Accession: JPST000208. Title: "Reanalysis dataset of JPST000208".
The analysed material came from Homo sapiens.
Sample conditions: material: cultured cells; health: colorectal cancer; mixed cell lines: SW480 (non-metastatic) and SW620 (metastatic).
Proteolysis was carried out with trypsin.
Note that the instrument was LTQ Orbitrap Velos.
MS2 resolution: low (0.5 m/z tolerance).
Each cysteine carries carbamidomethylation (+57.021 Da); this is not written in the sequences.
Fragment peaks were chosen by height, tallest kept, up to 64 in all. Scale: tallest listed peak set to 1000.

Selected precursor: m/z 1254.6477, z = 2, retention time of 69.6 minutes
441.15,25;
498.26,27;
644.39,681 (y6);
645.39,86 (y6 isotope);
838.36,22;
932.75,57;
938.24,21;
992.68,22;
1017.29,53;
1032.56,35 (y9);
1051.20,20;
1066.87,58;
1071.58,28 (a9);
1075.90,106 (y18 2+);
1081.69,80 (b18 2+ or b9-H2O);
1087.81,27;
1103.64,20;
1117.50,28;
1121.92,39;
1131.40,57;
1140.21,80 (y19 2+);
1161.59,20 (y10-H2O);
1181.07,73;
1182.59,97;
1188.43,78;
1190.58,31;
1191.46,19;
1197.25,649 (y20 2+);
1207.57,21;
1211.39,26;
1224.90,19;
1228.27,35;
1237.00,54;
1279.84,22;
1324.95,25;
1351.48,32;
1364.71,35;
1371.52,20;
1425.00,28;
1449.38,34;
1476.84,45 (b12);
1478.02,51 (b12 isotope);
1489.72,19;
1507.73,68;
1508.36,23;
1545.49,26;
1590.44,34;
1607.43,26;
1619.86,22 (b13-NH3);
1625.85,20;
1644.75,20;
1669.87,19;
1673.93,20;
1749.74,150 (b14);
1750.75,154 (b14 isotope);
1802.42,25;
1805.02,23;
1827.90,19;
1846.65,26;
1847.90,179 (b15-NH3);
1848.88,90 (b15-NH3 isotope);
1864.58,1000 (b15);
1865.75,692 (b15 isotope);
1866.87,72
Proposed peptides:
1) DNKPLVERFETFCLDPSLVTK (90%)
PTMs: only the fixed ones
Chemical formula: C112H178N28O35S
Monoisotopic mass: 2507.2730 Da
Cleavages seen: 6 of 20
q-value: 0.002
Protein's organism: Homo sapiens